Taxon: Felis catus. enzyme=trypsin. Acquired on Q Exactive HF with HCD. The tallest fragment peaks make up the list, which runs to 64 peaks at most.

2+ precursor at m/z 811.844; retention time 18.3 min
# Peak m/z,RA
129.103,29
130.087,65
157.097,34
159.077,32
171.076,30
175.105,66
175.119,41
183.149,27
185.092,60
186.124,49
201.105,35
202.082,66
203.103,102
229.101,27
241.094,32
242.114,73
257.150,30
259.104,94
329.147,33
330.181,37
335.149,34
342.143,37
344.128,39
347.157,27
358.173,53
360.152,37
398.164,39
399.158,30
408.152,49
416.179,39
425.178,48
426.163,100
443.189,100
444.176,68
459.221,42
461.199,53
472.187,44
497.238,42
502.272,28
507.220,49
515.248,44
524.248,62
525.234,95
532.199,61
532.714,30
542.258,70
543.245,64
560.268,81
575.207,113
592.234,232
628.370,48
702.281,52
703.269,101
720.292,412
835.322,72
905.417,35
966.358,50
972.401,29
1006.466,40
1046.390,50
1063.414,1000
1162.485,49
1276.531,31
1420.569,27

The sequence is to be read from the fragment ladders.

With m/z 811.844 and charge 2+, the precursor has a neutral mass of 1621.673 Da.

y ladder from the C-terminus, baseline water + proton = 19.018:
y1 175.119: +156.101 = R
y2 335.149: +160.030 = C(+57.02)
y4 592.234: +257.085 = tentatively C(+57.02) + P, or E + Q, order unknown
y5 720.292: +128.058 = Q
y6 835.322: +115.030 = D
y7 966.358: +131.036 = M
y8 1063.414: +97.056 = P
y9 1162.485: +99.071 = V
y10 1276.531: +114.046 = N
y12 1420.569: +144.038 = tentatively G + S, order unknown
From: last y ion; to: whole peptide (MH+); difference: 202.11 = a mass that would fit T + T

The b series goes from the N-terminus, and its starting value is a proton (1.007):
b2 203.103: +202.096 = tentatively A + M, or T + T, order unknown
b4 347.157: +144.054 = tentatively G + S, order unknown
b5 461.199: +114.042 = N
b6 560.268: +99.069 = V

Combined: {202.096}{144.054}NVPMDQ{257.085}C[+57.0215]R. These steps give only the mass of each gap.

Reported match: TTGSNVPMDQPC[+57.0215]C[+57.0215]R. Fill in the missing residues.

- TT: calculated 202.095, observed 202.096
- GS: calculated 144.053, observed 144.054
- PC[+57.0215]: calculated 257.083, observed 257.085
The peptide's calculated mass is 1621.665 Da.

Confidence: almost certain, 99%
Peak annotations: 175.119 is y1 | 335.149 is y2 | 592.234 is y4 | 720.292 is y5 | 835.322 is y6 | 966.358 is y7 | 1063.414 is y8 | 1162.485 is y9 | 1276.531 is y10 | 1420.569 is y12 | 203.103 is b2 | 347.157 is b4 | 461.199 is b5 | 560.268 is b6 | 575.207 is y4-NH3 | 703.269 is y5-NH3 | 1046.390 is y8-NH3 | 702.281 is y12-NH3^2 | 185.092 is b2-H2O | 242.114 is b3-H2O | 329.147 is b4-H2O | 443.189 is b5-H2O | 444.176 is b5-NH3 | 542.258 is b6-H2O | 543.245 is b6-NH3 | 159.077 is internal TG | 201.105 is internal PM-CO | 202.082 is internal SN | 229.101 is internal PM | 241.094 is internal GSN-H2O | 259.104 is internal GSN | 344.128 is internal PMD | 358.173 is internal GSNV | 360.152 is internal TGSN | 472.187 is internal PMDQ